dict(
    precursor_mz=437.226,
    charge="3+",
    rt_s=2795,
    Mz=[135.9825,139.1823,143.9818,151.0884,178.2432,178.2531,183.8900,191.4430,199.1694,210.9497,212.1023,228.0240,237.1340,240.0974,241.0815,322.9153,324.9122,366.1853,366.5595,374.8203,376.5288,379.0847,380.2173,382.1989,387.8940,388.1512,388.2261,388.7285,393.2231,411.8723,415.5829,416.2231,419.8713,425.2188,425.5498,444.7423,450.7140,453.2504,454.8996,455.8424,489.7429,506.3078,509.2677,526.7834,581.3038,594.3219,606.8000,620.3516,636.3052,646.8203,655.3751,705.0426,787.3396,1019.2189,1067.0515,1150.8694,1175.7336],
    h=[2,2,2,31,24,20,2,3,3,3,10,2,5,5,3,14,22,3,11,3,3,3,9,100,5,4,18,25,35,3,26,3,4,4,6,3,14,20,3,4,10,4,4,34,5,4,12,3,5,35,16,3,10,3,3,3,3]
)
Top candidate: QEFERNLARF
Conf.: very high
Mods: none; Elemental formula: C58H88N18O17; Theoretical neutral mass: 1308.6575 Da; Bond coverage: 6 of 9; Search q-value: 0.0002; Protein match: Nucleolar transcription factor 1 (UBTF, P17480); Residues: 170-179; Protein's organism: Homo sapiens
Peak assignments:
240.0974: b2-H2O
241.0815: b2-NH3
380.2173: y6-NH3++
388.1512: b3-NH3
388.7285: y6++
393.2231: y3
450.7140: b7-NH3++
453.2504: y7++
506.3078: y4
526.7834: y8++
620.3516: y5
787.3396: b6-NH3

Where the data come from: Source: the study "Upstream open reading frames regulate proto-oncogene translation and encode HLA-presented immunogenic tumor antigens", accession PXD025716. The specimen is from Homo sapiens. HLA class I immunoaffinity purification with pan-HLA antibody W6/32 from CD34-enriched progenitor cells; peptides separated on 25 cm PepMap nano-LC column, 90 min gradient, Orbitrap Fusion Lumos, data-dependent top-speed CID, m/z 400–650. Conditions of this sample: material: CD34-enriched hematopoietic progenitor cells from mobilized blood; clinical group: benign (no hematological malignancy); extract: HLA class I peptides (W6/32 immunoaffinity); method: nano-LC-MS/MS, Orbitrap Fusion Lumos, CID, positive. Undigested sample; no protease applied. The fragmentation method was CID.